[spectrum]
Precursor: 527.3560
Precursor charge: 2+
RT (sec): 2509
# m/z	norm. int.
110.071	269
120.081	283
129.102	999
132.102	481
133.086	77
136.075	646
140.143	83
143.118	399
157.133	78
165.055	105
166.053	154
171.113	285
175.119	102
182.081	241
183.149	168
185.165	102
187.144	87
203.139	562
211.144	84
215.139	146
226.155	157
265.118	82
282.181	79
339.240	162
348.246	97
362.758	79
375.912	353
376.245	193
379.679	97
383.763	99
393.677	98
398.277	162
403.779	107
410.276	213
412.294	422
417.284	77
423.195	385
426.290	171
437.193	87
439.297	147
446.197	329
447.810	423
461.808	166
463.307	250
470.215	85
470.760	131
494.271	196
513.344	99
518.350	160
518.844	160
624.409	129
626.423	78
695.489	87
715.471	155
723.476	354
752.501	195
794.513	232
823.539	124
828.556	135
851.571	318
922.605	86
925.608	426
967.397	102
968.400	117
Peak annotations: 132.10 -> y1 +L, 203.14 -> y2 +A, 715.47 -> y7, 828.56 -> y8 +I, 925.61 -> y9 +P, 463.31 -> y9²⁺, 226.16 -> b2 +KP, 339.24 -> b3 +I, 410.28 -> b4 +A, 752.50 -> b7 +KTL, 851.57 -> b8 +V, 426.29 -> b8²⁺, 922.61 -> b9 +A, 461.81 -> b9²⁺, 626.42 -> y6-H2O, 417.28 -> b8-H2O²⁺, 518.35 -> precursor-H2O²⁺, 518.84 -> precursor-NH3²⁺, 282.18 -> internal-PIA, 624.41 -> internal-PIAKTL
Putative IDs:
1) KPIAKTLVAL [99%]
Formula: C50H92N12O12; Monoisotopic mass: 1052.6958 Da; Precursor mass error: +1.6 ppm; Share of listed intensity explained: 32%; Bonds covered: 7 of 9; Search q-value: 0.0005; Observed mass: 1052.697 Da

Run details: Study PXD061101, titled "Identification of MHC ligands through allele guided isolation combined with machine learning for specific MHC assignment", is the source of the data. organism=Homo sapiens. W6/32 immunoprecipitation of MHC class I from CHAPS lysates, TFA elution, split onto C18 Sep-Pak with 5/20/35/50% ACN or sequential elution, C18 desalting; nanoLC (EASY-nLC 1200, C18-AQ, 44 min) on Orbitrap Exploris 480 / Q Exactive, DDA. Experimental condition: strain: LP-1; material: cell line MHC class I immunopeptides; extract: 35% acetonitrile C18 elution. No protease digestion was performed before the peptides were measured. Ions fragmented via HCD.